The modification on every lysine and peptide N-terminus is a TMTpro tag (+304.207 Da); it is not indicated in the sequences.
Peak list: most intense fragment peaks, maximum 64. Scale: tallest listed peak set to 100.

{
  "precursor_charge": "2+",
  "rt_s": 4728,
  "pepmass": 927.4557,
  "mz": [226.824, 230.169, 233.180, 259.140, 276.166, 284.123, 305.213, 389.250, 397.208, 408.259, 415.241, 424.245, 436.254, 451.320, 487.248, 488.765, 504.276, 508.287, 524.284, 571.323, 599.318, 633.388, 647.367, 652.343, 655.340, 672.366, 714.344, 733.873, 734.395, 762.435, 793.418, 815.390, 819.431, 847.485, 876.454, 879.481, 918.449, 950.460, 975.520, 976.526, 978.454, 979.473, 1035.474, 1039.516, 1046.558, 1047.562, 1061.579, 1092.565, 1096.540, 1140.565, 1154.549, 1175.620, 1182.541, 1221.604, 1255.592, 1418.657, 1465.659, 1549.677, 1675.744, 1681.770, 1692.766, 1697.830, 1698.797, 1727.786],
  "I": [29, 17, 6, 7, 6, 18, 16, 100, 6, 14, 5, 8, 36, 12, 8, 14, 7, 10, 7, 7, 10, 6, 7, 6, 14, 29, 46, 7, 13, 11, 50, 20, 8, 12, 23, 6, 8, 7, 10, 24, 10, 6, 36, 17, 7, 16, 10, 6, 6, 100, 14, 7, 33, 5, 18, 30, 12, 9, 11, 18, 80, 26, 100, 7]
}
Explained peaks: y2-NH3 259.140, y2 276.166, int. PAD 284.123, cleaved tag 305.213, y3 389.250, int. PADL 397.208, a1 408.259, b1 436.254, y4-NH3 487.248, y4 504.276, a2 571.323, b2 599.318, y6-NH3 655.340, y6 672.366, b3 714.344, b4 815.390, y7 819.431, y8 876.454, precursor-H2O++ 918.449, a5 950.460, b5 978.454, b6 1035.474, y9 1039.516, y10 1140.565, a7 1154.549, b7 1182.541, y11 1255.592, y12 1418.657, b10 1465.659
Assignment: MYDTYGFPADLTR [confident, 99%]
PTMs: only the fixed ones
Backbone bonds with an ion: 10 of 12
From protein: Alanine--tRNA ligase (alaS, P61698)
Position in protein: 405-417
Organism: Bdellovibrio bacteriovorus
Observed mass: 1852.897 Da
Order not fixed by the main ion series: P8-A9, T12-R13

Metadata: Sample: Bdellovibrio bacteriovorus HD100. Conditions of this sample: strain: HD100 and K-12 MG1655; material: cell pellet; genotype: wild type; medium: Ca/HEPES buffer. Cleavage enzyme: trypsin. Source instrument: Orbitrap Fusion Lumos.